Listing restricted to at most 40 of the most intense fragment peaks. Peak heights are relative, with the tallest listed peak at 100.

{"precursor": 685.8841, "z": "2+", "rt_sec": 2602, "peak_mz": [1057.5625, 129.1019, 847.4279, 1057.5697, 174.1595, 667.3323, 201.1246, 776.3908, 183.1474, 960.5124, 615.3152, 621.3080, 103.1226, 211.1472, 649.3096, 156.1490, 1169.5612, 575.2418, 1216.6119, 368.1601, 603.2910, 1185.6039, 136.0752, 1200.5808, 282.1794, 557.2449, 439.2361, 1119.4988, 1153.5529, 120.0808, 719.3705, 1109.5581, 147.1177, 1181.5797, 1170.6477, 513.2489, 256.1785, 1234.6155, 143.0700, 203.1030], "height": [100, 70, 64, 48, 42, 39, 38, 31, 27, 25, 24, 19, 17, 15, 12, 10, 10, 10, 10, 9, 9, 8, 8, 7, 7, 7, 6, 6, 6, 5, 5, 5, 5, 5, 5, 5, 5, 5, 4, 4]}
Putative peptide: SLLPLAGNESTLR (very strong, 99%)
Modified residues: none
Molecular formula: C59H103N17O20
Mass error: -2.1 ppm
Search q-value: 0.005
Measured neutral mass: 1369.754 Da
Stretches of unproven order: S1-L2, N8-R13
Annotation: y6 (719.3705); y7 (776.3908); y8 (847.4279); y9 (960.5124); y10 (1057.5625); y11 (1170.6477); b2 (201.1246); int PLA (282.1794)

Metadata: The protease here was trypsin.